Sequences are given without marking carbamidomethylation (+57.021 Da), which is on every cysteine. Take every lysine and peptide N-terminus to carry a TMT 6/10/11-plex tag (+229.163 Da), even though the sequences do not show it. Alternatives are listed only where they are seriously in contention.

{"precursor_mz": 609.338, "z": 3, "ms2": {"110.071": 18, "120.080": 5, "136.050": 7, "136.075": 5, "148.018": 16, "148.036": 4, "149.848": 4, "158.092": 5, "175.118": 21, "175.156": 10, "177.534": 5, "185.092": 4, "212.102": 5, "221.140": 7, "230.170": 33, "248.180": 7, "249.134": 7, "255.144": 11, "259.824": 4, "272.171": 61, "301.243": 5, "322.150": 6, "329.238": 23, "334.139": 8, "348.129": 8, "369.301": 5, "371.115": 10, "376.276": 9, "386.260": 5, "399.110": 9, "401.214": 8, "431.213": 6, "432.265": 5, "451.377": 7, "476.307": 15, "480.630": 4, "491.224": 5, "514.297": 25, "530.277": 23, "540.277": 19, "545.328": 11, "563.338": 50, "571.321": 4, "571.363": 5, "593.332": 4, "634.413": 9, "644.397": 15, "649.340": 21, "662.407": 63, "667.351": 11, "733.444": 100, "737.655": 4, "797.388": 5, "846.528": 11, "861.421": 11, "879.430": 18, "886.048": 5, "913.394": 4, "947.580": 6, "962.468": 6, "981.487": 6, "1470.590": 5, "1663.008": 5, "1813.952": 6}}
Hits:
#1 VFSVAITPDH(ox)LEPR	fair, 70%
Measured neutral mass: 1824.992 Da
Matched peaks: 110.071 H immonium; 120.080 F immonium; 158.092 y1-17; 175.118 y1; 230.170 intact tag; 255.144 y2-17; 272.171 y2; 301.243 a1; 329.238 b1; 401.214 y3; 431.213 y7-18^2; 476.307 b2; 514.297 y4; 545.328 b3-18; 563.338 b3; 634.413 a4; 644.397 b4-18; 649.340 y5-18; 662.407 b4; 667.351 y5; 733.444 b5; 846.528 b6; 861.421 y7-18; 879.430 y7; 947.580 b7; 962.468 y8-18

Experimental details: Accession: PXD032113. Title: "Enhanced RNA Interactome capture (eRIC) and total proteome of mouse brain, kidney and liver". The sample was taken from Mus musculus. Ex vivo enhanced RNA interactome capture (eRIC) was used to define the RNA-bound proteomes of mouse brain, kidney and liver, comparing UV-crosslinked organ cryosections with non-crosslinked controls and with the total proteome input. Recorded for this sample: strain: C57BL/6J; genotype: wild type. Protein digestion was performed with trypsin. MS/MS acquired on Orbitrap Fusion Lumos.